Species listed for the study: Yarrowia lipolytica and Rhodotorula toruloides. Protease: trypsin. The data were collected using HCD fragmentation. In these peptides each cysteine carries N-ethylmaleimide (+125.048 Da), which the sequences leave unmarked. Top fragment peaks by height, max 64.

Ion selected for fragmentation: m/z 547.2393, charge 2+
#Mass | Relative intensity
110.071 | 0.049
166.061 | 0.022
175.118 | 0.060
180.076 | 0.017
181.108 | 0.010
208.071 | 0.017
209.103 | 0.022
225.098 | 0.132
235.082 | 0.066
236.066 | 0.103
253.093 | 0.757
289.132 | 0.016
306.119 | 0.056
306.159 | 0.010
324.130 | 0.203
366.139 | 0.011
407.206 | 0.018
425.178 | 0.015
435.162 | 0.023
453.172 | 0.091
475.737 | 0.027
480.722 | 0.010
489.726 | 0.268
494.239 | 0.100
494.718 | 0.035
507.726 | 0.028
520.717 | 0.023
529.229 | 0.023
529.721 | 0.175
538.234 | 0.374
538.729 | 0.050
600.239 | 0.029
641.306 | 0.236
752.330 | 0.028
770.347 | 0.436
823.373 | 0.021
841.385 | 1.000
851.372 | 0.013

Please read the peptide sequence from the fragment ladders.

The precursor m/z of 547.2393 at charge 2+ translates to a neutral mass of 1092.464 Da.

In the y series, reading runs from the C-terminus and begins at water plus a proton (19.018):
y1 175.118: +156.100 = R
y2 306.159: +131.041 = M
y3 407.206: +101.047 = T
y4 494.239: +87.033 = S
y5 641.306: +147.067 = F
y6 770.347: +129.041 = E
y7 841.385: +71.038 = A
From the final y ion to the whole peptide (MH+): 252.09 = a gap consistent with D + H

From the N-terminus, the b series, with one proton (1.007) as its origin:
b2 253.093: +252.086 = a gap consistent with D + H
b3 324.130: +71.037 = A
b4 453.172: +129.042 = E
b5 600.239: +147.067 = F

Combined: [252.086]AEFSTMR. These steps give only the mass of each gap.

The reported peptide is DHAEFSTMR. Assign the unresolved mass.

252.086 = DH (calculated 252.086)
Total: 1092.466 Da calculated, 1092.464 Da from the precursor.

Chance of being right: 0.99
Marked peaks:
841.385  y7
253.093  b2
770.347  y6
538.234  precursor-H2O^2
489.726  y8^2
641.306  y5
324.130  b3
225.098  a2
494.239  y4
453.172  b4
235.082  b2-H2O
175.118  y1
306.119  b3-H2O
538.729  precursor-NH3^2
110.071  imm H
600.239  b5
435.162  b4-H2O
209.103  internal HA
823.373  y7-H2O
407.206  y3
289.132  y2-NH3
425.178  a4
480.722  y8-H2O^2
181.108  internal HA-CO
306.159  y2